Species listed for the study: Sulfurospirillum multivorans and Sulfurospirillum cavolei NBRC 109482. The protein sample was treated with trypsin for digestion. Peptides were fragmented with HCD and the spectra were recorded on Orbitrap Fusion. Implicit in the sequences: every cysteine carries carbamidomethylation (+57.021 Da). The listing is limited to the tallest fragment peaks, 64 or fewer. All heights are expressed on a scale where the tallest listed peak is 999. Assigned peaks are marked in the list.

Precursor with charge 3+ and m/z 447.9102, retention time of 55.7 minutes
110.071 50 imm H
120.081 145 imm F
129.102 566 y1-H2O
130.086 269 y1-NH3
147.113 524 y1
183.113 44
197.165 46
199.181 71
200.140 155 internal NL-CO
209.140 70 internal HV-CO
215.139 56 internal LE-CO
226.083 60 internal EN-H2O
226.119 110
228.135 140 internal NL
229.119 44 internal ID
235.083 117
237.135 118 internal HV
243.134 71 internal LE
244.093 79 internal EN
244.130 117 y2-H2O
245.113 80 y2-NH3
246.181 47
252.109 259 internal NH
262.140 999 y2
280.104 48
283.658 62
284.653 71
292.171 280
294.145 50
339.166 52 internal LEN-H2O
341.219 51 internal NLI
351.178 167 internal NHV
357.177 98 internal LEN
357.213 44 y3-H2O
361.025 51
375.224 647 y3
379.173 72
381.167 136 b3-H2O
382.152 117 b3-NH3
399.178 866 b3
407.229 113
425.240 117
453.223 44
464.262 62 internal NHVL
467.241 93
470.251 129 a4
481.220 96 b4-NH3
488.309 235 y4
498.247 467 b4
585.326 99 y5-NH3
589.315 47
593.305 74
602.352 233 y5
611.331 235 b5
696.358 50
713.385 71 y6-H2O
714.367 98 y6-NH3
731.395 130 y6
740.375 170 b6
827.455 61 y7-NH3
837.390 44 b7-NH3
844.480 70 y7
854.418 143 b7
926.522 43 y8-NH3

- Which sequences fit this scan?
  - FNHVLENLIDK | 0.99

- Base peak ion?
  Peak at m/z 262.140, assigned y2: the last 2 residues (DK), charge 1+.